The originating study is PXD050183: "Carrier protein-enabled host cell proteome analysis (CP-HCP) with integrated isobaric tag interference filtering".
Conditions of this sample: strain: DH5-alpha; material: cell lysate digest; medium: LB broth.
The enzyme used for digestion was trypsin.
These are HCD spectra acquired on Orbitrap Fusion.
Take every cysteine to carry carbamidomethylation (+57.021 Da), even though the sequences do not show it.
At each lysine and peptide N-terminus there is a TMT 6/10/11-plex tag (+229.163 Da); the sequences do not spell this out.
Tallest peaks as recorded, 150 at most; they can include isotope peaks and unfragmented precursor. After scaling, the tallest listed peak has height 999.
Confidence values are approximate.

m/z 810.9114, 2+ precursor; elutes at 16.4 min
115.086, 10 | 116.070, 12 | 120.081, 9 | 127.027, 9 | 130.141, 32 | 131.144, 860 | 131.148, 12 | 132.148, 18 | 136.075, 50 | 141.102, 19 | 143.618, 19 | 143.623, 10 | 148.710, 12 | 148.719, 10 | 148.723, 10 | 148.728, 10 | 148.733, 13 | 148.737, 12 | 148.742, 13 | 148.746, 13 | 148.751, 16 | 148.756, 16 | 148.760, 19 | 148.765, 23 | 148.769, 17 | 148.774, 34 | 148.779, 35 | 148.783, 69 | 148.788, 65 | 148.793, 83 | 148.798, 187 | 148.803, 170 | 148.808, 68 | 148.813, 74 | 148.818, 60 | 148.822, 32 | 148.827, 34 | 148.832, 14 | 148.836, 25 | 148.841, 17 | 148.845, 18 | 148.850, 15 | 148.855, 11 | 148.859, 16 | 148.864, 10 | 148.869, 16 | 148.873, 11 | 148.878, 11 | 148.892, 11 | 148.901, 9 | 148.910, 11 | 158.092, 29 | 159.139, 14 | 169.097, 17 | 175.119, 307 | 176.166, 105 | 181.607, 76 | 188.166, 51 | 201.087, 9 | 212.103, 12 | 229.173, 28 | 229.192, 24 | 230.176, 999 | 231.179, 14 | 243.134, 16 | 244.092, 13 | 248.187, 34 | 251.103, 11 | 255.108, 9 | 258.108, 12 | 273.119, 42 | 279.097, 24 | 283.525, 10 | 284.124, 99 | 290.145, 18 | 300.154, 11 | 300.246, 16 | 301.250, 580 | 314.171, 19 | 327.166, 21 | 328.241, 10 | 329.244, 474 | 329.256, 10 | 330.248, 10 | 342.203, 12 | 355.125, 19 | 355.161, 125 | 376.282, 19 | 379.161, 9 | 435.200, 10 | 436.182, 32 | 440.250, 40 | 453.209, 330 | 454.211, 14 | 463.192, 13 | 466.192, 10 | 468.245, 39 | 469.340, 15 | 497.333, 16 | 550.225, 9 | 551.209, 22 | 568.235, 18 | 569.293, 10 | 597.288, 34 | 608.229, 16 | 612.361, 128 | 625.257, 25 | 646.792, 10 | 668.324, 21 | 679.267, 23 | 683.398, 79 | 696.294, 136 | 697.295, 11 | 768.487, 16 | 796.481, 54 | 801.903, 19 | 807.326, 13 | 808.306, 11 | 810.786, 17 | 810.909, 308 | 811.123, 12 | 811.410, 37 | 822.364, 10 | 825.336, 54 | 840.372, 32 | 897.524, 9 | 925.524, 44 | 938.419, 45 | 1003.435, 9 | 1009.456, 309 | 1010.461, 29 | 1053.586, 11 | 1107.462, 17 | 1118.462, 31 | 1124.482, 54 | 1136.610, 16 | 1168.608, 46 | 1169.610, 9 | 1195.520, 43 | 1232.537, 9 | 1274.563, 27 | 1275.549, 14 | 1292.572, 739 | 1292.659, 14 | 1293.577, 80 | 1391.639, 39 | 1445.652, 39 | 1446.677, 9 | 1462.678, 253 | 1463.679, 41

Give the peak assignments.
[(130.141, "reporter ion"), (131.144, "reporter ion"), (131.148, "reporter ion"), (132.148, "reporter ion 13C"), (136.075, "immonium Y"), (141.102, "internal-PA-28"), (158.092, "y1-17"), (169.097, "internal-PA"), (175.119, "y1"), (201.087, "internal-EA"), (243.134, "internal-LE"), (244.092, "internal-AGD"), (251.103, "internal-DY-28"), (258.108, "internal-ADA"), (273.119, "y2-17"), (279.097, "internal-DY"), (284.124, "internal-PAD"), (290.145, "y2"), (300.154, "internal-DAL"), (314.171, "internal-ALE"), (355.161, "internal-PADA"), (435.200, "y3-18"), (436.182, "y3-17"), (453.209, "y3"), (454.211, "y3 13C"), (468.245, "internal-PADAL"), (550.225, "y4-18"), (551.209, "y4-17"), (568.235, "y4"), (597.288, "internal-PADALE"), (608.229, "y5-17"), (612.361, "b4"), (625.257, "y5"), (646.792, "y12^2+"), (679.267, "y6-17"), (683.398, "b5"), (696.294, "y6"), (697.295, "y6 13C"), (796.481, "b6"), (801.903, "parent-18^2+"), (807.326, "y7-18"), (808.306, "y7-17"), (810.909, "parent^2+"), (811.410, "parent^2+ 13C"), (825.336, "y7"), (897.524, "a7"), (925.524, "b7"), (938.419, "y8"), (1009.456, "y9"), (1010.461, "y9 13C"), (1107.462, "y10-17"), (1124.482, "y10"), (1168.608, "b10"), (1169.610, "b10 13C"), (1195.520, "y11"), (1274.563, "y12-18"), (1275.549, "y12-17"), (1292.572, "y12"), (1293.577, "y12 13C")]

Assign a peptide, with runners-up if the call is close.
VPADALEAGDYDR
Reliability: confident, 99%

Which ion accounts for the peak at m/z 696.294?
m/z 696.294 represents y6, namely the last 6 residues (AGDYDR), charge 1+.

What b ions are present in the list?
b4, b5, b6, b7 and b10.

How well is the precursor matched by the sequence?
Calculated m/z: 810.9070; error: +5.5 ppm.